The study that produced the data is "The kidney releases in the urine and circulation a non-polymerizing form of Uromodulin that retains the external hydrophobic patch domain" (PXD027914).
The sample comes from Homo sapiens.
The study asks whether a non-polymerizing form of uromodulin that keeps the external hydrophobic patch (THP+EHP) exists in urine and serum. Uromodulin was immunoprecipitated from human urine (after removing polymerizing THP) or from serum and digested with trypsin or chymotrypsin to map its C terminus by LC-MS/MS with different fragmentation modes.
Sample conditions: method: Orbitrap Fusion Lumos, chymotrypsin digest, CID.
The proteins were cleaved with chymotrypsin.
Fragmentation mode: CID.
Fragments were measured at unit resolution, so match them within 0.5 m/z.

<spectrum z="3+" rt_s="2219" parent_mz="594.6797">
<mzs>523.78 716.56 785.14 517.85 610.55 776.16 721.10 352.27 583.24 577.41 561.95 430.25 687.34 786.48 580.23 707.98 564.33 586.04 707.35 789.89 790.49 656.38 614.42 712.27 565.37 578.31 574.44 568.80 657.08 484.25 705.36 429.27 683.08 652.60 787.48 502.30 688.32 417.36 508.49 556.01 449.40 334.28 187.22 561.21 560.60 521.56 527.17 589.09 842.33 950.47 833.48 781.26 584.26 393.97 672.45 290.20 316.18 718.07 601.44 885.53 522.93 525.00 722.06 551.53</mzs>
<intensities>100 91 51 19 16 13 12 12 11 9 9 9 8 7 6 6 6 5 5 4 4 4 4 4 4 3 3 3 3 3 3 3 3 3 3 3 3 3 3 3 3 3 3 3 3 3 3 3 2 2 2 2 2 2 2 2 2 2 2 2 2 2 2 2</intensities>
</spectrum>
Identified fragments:
mz,ion
672.45,y6
786.48,y7
885.53,y8
656.38,y12^2
721.10,y13^2
785.14,y14^2
523.78,y14^3
561.95,y15^3
449.40,b8^2
776.16,y14-H2O^2
517.85,y14-H2O^3
787.48,y7+i
Plausible peptides:
- VNKEIQNAVNGVKQIK 0.99
Modified residues: none | Chemical formula: C77H136N24O24 | Calculated monoisotopic mass: 1781.0159 Da | Precursor error: +0.8 ppm | Bond coverage: 7 of 15 | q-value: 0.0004 | Protein's organism: Homo sapiens | Termini: one end was not made by the enzyme